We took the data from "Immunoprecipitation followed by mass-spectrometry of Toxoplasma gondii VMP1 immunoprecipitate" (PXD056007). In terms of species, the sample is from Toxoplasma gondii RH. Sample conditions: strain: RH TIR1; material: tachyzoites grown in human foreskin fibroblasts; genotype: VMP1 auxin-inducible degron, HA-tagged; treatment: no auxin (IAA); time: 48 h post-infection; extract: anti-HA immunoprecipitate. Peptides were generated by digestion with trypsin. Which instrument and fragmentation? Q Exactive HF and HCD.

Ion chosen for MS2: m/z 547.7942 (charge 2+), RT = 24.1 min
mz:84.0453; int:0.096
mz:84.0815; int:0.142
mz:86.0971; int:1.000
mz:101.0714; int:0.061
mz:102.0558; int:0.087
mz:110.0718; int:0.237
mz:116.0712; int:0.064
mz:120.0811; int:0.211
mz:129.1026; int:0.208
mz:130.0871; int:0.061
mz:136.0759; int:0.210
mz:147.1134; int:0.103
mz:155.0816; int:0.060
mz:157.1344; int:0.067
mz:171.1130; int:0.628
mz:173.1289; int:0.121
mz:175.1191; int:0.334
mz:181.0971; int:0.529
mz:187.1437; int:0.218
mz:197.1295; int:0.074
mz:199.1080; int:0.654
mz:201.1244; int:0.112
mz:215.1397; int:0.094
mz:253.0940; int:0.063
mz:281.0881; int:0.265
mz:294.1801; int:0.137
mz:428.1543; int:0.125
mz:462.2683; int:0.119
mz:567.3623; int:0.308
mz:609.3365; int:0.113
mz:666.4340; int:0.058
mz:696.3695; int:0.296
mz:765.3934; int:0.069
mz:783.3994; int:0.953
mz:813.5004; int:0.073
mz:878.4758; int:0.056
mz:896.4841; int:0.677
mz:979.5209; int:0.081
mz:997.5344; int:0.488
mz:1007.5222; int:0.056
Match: PTISSFSSLR
Assignment confidence: 99%
Mods: none | Measured neutral mass: 1093.574 Da
Annotated peaks: 86.10 (imm. L/I) | 783.40 (y7) | 896.48 (y8) | 199.11 (b2) | 171.11 (a2) | 181.10 (b2-18) | 997.53 (y9) | 175.12 (y1) | 696.37 (y6) | 187.14 (internal-TI-28) | 120.08 (imm. F) | 294.18 (b3-18) | 173.13 (internal-IS-28) | 462.27 (y4) | 609.34 (y5) | 201.12 (internal-IS) | 215.14 (internal-TI) | 979.52 (y9-18) | 197.13 (internal-TI-18) | 765.39 (y7-18) | 878.48 (y8-18)